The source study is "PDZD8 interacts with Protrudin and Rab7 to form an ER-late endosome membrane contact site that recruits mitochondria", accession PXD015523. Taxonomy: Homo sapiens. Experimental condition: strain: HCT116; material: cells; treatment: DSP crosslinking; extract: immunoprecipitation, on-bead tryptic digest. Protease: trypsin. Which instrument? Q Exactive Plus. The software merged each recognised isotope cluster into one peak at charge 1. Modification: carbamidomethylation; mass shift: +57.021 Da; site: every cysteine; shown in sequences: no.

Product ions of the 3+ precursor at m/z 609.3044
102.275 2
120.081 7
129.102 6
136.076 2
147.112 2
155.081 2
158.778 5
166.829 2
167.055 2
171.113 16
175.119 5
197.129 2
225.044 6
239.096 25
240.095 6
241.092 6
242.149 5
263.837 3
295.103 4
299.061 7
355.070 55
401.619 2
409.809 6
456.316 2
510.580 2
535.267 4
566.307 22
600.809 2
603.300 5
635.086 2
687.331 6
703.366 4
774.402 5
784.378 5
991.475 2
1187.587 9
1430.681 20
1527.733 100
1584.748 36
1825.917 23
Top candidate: LGAGPGDAGEVQAHPFFR (confident)
Molecular formula: C82H120N24O24
Calculated mass: 1824.8907 Da
Error: +0.3 ppm
Intensity explained: 56%
Protein: Ribosomal protein S6 kinase beta-1 (RPS6KB1, P23443)
Species: Homo sapiens
Neutral mass: 1824.891 Da
Residues whose order the peaks leave open: L1-G2, D7-A8, G9-Q12, P15-F17
Peaks accounted for: immonium F 120.08, GP internal 155.08, b2 171.11, y1 175.12, b3 242.15, y4 566.31, prec-H2O^3 603.30, y12^2 687.33, y5 703.37, y6 774.40, y10 1187.59, y13 1430.68, y14 1527.73, y15 1584.75